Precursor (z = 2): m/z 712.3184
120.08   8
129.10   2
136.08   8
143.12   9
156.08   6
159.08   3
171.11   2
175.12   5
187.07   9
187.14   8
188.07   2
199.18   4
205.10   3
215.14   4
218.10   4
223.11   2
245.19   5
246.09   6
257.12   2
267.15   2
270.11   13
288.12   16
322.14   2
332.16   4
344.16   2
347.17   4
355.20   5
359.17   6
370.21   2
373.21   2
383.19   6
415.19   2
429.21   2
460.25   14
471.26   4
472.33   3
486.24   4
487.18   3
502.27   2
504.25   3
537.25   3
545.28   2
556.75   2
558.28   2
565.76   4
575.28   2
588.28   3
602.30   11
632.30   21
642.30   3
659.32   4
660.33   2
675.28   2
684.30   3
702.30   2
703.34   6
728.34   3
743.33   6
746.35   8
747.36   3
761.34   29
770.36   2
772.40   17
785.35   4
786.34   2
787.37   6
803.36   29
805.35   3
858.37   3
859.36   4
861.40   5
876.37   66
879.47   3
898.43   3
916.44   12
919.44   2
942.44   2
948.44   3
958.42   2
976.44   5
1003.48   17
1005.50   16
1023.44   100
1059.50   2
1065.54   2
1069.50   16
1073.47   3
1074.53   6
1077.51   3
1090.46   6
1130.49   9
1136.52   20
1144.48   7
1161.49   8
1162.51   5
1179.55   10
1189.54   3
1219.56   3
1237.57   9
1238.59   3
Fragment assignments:
175.12 → y1 +R
347.17 → y3 +GD
460.25 → y4 +L
575.28 → y5 +D
632.30 → y6 +G
761.34 → y7 +E
876.37 → y8 +D
1023.44 → y9 +F
1136.52 → y10 +L
1237.57 → y11 +T
187.07 → b2 +GE
288.12 → b3 +T
743.33 → y7-18
1219.56 → y11-18
270.11 → b3-18
383.19 → b4-18
159.08 → a2
143.12 → int(LG-28)
171.11 → int(LG)
187.14 → int(TL-28)
215.14 → int(TL)
120.08 → immonium F
Top candidate: GETLFDEGDLGDR - high
Modified residues: none | Precursor mass error: -2.8 ppm | Explained intensity: 49% | Bond coverage: 10 of 12 | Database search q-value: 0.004 | Precursor neutral mass: 1422.622 Da | Order not shown by the fragments: G1-E2, G11-D12

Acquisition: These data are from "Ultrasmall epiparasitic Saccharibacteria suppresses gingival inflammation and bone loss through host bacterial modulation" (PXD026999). Sample species: Schaalia odontolytica. The sample: material: cell wall; medium: brain heart infusion (BHI) broth; time: 24 h growth; extract: mutanolysin-released cell wall proteins. The sample was digested using trypsin. Note that the instrument was Orbitrap Fusion.